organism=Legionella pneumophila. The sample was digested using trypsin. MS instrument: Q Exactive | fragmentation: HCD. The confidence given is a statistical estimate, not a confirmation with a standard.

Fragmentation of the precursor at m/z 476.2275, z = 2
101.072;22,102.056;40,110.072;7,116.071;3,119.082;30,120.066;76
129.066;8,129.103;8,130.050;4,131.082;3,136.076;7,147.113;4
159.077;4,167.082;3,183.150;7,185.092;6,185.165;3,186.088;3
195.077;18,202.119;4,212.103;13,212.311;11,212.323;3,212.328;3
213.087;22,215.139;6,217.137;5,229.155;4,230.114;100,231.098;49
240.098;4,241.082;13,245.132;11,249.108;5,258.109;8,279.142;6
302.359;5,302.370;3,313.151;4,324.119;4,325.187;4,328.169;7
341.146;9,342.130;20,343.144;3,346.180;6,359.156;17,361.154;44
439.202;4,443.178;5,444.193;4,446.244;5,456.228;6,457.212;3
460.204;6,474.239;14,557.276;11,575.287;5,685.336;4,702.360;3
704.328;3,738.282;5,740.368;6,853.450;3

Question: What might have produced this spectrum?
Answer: TQMLTQET [99%]

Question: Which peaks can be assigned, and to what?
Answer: 101.072 (imm(Q)), 102.056 (y1-H2O), 120.066 (y1), 202.119 (a2), 212.103 (b2-H2O), 213.087 (b2-NH3), 215.139 (internal-LT), 217.137 (internal-ML-CO), 230.114 (b2), 231.098 (y2-H2O), 240.098 (internal-QE-H2O), 245.132 (internal-ML), 249.108 (y2), 258.109 (internal-QE), 328.169 (internal-MLT-H2O), 343.144 (b3-H2O), 346.180 (internal-MLT), 359.156 (y3-H2O), 361.154 (b3), 446.244 (a4), 456.228 (b4-H2O), 457.212 (b4-NH3), 460.204 (y4-H2O), 474.239 (b4), 557.276 (b5-H2O), 575.287 (b5), 685.336 (b6-H2O), 704.328 (y6-H2O)

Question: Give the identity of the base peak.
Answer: The ion b2 gives the peak at m/z 230.114; it corresponds to the first 2 residues (TQ), charge 1+.

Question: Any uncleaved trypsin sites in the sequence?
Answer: None present.

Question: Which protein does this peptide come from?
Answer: Succinate dehydrogenase iron-sulfur subunit (JBJ86_08280, A0AAN5PJA6), residues 233 to 240 (other genes whose proteins hold it: 2).

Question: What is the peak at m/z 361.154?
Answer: The peak at m/z 361.154 is the ion b3, which here means the first 3 residues (TQM), charge 1+.